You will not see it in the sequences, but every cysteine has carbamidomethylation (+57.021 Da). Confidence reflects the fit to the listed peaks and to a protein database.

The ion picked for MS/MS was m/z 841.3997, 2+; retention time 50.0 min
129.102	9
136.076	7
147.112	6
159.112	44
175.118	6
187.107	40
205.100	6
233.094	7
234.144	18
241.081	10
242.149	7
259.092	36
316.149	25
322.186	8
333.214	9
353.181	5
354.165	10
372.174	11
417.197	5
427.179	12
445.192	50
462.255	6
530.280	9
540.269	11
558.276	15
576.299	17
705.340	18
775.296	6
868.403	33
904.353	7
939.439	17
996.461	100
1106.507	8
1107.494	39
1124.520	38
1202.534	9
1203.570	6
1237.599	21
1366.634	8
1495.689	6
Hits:
* SVEELQGAYENEVSK: 0.99
Modified residues: none
Molecular formula: C71H112N18O29
Monoisotopic mass: 1680.7843 Da
Protein: Transcriptional repressor CTCF (CTCF, P49711)
Position in protein: 130-144
Observed mass: 1680.785 Da
Order taken from the database: S1-V2
What each peak is: 129.102 = y(1)-H2O; 136.076 = imm Y; 147.112 = y(1); 159.112 = a(2); 187.107 = b(2); 234.144 = y(2); 241.081 = internal-EE-H2O; 242.149 = internal-LQ; 259.092 = internal-EE; 316.149 = b(3); 333.214 = y(3); 354.165 = internal-EEL-H2O; 372.174 = internal-EEL; 417.197 = a(4); 427.179 = b(4)-H2O; 445.192 = b(4); 462.255 = y(4); 530.280 = a(5); 540.269 = b(5)-H2O; 558.276 = b(5); 576.299 = y(5); 705.340 = y(6); 868.403 = y(7); 939.439 = y(8); 996.461 = y(9); 1106.507 = b(10); 1107.494 = y(10)-NH3; 1124.520 = y(10); 1202.534 = b(11)-H2O; 1237.599 = y(11); 1366.634 = y(12); 1495.689 = y(13)

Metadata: Taxon: Homo sapiens. Conditions of this sample: strain: K562; treatment: none (nuclear proteome); extract: nuclear extract, FASP digest; method: label-free, SAX fractionation; fraction: SAX pH 3. Dissociation method: HCD.